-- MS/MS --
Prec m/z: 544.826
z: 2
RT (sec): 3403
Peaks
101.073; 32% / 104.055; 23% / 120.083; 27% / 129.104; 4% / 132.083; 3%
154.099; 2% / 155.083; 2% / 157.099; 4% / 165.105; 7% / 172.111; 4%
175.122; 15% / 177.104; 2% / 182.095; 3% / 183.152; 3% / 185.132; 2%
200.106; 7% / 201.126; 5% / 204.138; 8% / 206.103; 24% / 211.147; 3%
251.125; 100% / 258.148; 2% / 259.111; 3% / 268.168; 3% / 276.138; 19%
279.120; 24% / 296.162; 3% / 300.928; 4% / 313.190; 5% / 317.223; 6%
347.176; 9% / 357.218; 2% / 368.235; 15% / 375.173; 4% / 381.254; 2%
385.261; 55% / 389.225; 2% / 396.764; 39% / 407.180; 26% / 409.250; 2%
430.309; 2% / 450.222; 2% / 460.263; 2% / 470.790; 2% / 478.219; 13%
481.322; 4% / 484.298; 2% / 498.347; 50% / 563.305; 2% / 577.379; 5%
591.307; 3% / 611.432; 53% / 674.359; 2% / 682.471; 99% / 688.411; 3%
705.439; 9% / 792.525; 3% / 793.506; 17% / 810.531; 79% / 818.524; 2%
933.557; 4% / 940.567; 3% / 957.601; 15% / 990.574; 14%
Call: MFQAILPIR
Match probability: 99%
Modifications: none; Molecular formula: C51H85N13O11S; Explained intensity: 80%; Organism: Brochothrix thermosphacta; Precursor neutral mass: 1087.637 Da; Residues the ladder does not order: P7-I8
Identified fragments:
m/z 101.073: Q immonium
m/z 104.055: M immonium
m/z 120.083: F immonium
m/z 172.111: internal QA-CO
m/z 175.122: y1
m/z 183.152: internal LP-CO
m/z 185.132: internal AI
m/z 200.106: internal QA
m/z 211.147: internal LP
m/z 251.125: a2
m/z 276.138: internal FQ
m/z 279.120: b2
m/z 313.190: internal QAI
m/z 347.176: internal FQA
m/z 368.235: y3-NH3
m/z 385.261: y3
m/z 407.180: b3
m/z 450.222: a4
m/z 460.263: internal FQAI
m/z 470.790: y8-NH3++
m/z 478.219: b4
m/z 481.322: y4-NH3
m/z 498.347: y4
m/z 563.305: a5
m/z 591.307: b5
m/z 611.432: y5
m/z 682.471: y6
m/z 793.506: y7-NH3
m/z 810.531: y7
m/z 940.567: y8-NH3
m/z 957.601: y8

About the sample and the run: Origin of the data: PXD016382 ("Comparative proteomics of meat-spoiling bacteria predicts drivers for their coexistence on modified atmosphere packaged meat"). Recorded for this sample: material: bacterial cells; medium: meat simulation medium; time: exponential growth phase. The proteins were cleaved with trypsin. Mass spectrometer Q Exactive HF-X, fragmentation HCD.